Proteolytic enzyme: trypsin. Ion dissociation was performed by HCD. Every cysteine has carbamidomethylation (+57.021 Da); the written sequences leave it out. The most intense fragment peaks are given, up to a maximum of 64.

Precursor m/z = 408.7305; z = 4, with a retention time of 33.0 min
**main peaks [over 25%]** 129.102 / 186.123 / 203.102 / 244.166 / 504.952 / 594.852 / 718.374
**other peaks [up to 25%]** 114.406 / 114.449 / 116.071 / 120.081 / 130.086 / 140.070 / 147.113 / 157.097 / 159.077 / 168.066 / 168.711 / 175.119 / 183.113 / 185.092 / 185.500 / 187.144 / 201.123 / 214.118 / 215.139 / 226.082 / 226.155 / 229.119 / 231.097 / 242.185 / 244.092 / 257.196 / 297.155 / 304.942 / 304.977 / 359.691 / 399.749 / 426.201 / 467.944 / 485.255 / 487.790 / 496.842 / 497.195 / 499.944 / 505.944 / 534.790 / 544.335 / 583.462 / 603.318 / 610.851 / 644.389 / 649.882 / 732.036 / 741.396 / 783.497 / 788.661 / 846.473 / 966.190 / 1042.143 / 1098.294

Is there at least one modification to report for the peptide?
No, none to report.

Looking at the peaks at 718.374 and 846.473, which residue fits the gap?
They sit 128.099 apart, and that matches lysine (K) (residue mass 128.095).

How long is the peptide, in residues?
The peptide is 14 residues long.

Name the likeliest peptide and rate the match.
TENVTLKKPETFPK
Estimated confidence: very high

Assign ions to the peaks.
120.081 = immonium F, 129.102 = y1-H2O, 130.086 = y1-NH3, 147.113 = y1, 203.102 = a2, 226.155 = y2-H2O, 231.097 = b2, 244.166 = y2, 359.691 = y6++, 426.201 = b4-H2O, 467.944 = y12+++, 487.790 = y8++, 544.335 = y9++, 594.852 = y10++, 603.318 = y5-H2O, 644.389 = y11++, 718.374 = y6, 846.473 = y7